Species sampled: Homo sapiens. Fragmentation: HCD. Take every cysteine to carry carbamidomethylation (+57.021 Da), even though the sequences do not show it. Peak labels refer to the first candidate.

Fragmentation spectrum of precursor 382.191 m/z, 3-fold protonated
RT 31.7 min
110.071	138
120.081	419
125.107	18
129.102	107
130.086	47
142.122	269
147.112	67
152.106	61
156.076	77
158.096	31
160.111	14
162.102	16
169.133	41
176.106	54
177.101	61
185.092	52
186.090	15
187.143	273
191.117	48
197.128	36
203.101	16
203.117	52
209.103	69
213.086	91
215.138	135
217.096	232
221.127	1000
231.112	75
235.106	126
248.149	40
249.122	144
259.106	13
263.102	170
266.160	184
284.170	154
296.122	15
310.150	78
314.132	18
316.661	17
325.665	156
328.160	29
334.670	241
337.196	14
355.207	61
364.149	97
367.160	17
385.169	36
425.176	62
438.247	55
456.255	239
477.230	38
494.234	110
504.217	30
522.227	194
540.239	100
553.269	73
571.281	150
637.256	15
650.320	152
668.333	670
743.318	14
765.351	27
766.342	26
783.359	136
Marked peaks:
y1 +K: 147.112
y2 +H: 284.170
y3 +A: 355.207
y4 +T: 456.255
y5 +D: 571.281
y6 +P: 668.333
y6^2+: 334.670
y7 +D: 783.359
b2 +IT: 215.138
b4 +FD: 477.230
y1-H2O: 129.102
y1-NH3: 130.086
y2-H2O: 266.160
y3-H2O: 337.196
y4-H2O: 438.247
y5-H2O: 553.269
y6-H2O: 650.320
y6-H2O^2+: 325.665
y7-H2O: 765.351
b2-H2O: 197.128
a2: 187.143
int. DP-CO: 185.092
int. AH: 209.103
int. DP: 213.086
int. TF-CO: 221.127
int. TF-H2O: 231.112
int. FD-CO: 235.106
int. TF: 249.122
int. FD: 263.102
int. PDT-H2O: 296.122
int. TAH: 310.150
int. PDT: 314.132
int. TFD: 364.149
int. PDTA: 385.169
int. DTAH: 425.176
int. PDTAH: 522.227
H immonium: 110.071
F immonium: 120.081
Rank 1: ITFDPDTAHK
Est. probability: 99%
Other possibilities: none in contention
Modified residues: none; Formula: C51H77N13O17; Monoisotopic mass: 1143.5560 Da; Matched intensity: 80%; Neutral mass: 1143.551 Da